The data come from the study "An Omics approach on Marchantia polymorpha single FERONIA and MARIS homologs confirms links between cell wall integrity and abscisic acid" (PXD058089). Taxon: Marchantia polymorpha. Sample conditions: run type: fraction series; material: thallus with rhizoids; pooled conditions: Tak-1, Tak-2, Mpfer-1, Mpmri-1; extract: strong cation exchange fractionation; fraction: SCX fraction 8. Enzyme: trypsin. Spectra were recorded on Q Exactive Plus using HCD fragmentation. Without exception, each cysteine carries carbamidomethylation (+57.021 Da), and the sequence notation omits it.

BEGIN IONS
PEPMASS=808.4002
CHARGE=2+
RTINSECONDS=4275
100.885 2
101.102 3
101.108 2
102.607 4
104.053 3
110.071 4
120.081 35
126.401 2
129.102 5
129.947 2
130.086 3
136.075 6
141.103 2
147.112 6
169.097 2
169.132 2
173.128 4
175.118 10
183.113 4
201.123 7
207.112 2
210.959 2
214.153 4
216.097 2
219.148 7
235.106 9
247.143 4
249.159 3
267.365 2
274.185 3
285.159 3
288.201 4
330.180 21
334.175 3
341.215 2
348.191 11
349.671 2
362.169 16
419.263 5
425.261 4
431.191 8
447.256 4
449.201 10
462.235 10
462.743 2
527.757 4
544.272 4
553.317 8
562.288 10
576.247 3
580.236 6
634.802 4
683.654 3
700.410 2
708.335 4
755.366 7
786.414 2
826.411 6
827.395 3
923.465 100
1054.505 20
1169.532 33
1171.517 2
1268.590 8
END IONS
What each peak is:
104.053 → imm(M)
110.071 → imm(H)
120.081 → imm(F)
141.103 → internal-PA-CO
169.097 → internal-PA
173.128 → a2
175.118 → y1
183.113 → b2-H2O
201.123 → b2
207.112 → internal-SF-CO
219.148 → internal-FV-CO
235.106 → internal-SF
247.143 → internal-FV
288.201 → y2
330.180 → b3-H2O
334.175 → internal-SFV
348.191 → b3
362.169 → internal-FVD
419.263 → a4
425.261 → y3
447.256 → b4
449.201 → internal-SFVD
462.235 → y8²⁺
527.757 → y9²⁺
544.272 → b5-H2O
553.317 → y4
562.288 → b5
634.802 → y11²⁺
708.335 → y12²⁺
826.411 → y7
923.465 → y8
1054.505 → y9
1169.532 → y10
1268.590 → y11
Interpretation: ISFVDMPASDQHLR
Reliability: 0.99
Modified residues: none; Molecular formula: C70H110N20O22S; Cleavages seen: 10 of 13; Precursor neutral mass: 1614.786 Da